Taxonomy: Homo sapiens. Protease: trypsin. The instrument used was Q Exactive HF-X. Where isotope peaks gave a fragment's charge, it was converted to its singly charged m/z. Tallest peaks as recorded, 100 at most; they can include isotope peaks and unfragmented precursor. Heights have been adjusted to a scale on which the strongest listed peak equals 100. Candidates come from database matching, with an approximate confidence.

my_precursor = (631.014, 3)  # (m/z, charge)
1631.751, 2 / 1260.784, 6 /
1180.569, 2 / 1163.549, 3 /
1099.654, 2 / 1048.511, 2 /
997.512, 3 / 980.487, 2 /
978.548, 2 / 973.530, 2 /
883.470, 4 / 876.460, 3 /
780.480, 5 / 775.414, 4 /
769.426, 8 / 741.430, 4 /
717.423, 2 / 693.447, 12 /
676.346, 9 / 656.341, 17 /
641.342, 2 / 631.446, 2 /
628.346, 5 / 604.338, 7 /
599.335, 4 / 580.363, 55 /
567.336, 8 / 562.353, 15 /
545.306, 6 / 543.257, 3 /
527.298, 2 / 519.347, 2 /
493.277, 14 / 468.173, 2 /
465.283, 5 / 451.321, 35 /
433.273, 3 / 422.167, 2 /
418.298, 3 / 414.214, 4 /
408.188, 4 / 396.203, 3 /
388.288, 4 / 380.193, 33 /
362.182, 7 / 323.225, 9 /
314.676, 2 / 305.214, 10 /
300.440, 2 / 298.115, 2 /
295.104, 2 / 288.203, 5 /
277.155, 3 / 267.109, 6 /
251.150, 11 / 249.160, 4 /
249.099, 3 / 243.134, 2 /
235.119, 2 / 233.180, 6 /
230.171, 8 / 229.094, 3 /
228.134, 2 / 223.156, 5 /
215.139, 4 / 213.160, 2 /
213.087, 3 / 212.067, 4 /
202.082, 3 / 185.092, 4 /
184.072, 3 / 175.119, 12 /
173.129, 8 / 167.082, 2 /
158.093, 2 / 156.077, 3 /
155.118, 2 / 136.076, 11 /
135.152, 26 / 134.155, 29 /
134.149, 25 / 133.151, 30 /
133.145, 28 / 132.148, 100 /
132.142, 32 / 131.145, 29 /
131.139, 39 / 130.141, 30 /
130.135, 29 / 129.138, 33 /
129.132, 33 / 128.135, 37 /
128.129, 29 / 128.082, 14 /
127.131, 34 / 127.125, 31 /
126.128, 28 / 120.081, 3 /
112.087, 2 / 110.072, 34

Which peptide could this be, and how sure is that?
LEHLYLNNNSIEK[+304.2071]
Confidence in the match: firm

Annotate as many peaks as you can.
110.072 is immonium H | 126.128 is reporter | 127.125 is reporter | 127.131 is reporter | 128.129 is reporter | 128.135 is reporter | 129.132 is reporter | 129.138 is reporter | 130.135 is reporter | 130.141 is reporter | 131.139 is reporter | 131.145 is reporter | 132.142 is reporter | 132.148 is reporter | 133.145 is reporter | 133.151 is reporter | 134.149 is reporter | 134.155 is reporter | 135.152 is reporter | 136.076 is immonium Y | 184.072 is internal NS-H2O | 202.082 is internal NS | 215.139 is a2 | 223.156 is internal HL-CO | 228.134 is internal LN | 229.094 is internal NN | 243.134 is b2 | 249.099 is internal EH-H2O | 249.160 is internal LY-CO | 251.150 is internal HL | 267.109 is internal EH | 277.155 is internal LY | 305.214 is intact tag | 362.182 is b3-H2O | 380.193 is b3 | 414.214 is internal HLY | 451.321 is y1 | 465.283 is a4 | 493.277 is b4 | 527.298 is internal HLYL | 543.257 is internal EHLY | 562.353 is y2-H2O | 580.363 is y2 | 628.346 is a5 | 656.341 is b5 | 693.447 is y3 | 741.430 is a6 | 769.426 is b6 | 780.480 is y4 | 883.470 is b7 | 980.487 is b8-NH3 | 997.512 is b8 | 1180.569 is b10-H2O

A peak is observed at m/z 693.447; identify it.
The peak at m/z 693.447 belongs to y3, i.e. the last 3 residues (IEK), charge 1+.